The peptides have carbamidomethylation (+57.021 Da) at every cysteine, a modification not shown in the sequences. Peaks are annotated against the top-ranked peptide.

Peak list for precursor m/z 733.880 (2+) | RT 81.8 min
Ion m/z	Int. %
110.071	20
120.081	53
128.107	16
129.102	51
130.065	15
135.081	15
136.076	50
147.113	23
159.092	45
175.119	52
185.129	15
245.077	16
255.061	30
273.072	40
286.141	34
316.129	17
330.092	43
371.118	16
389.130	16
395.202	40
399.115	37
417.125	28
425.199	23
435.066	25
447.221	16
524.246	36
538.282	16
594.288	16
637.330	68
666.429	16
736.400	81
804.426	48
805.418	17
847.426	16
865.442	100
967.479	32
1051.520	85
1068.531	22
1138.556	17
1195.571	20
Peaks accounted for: y9-17 at 1051.520, imm. F at 120.081, y1-18 at 129.102, imm. Y at 136.076, y7 at 804.426, b3 at 286.141, y8 at 967.479, y1 at 147.113, y9 at 1068.531, y5 at 594.288, y4 at 447.221
Rank 1: GDLLTYPLFGENK
Probability correct: 99%
Calculated monoisotopic mass: 1465.7453 Da
Matched intensity: 32%
Source protein: 3'-5' exoribonuclease HELZ2 (Helz2, E9QAM5)
Taxon: Mus musculus
Order not fixed by the main ion series: G1-L3, P7-L8, G10-N12

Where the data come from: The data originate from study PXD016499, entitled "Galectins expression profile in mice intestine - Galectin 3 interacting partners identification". The material is from Mus musculus. Conditions of this sample: strain: C57BL/6; material: jejunum enterocytes. Digested with trypsin. Fragmentation used: HCD.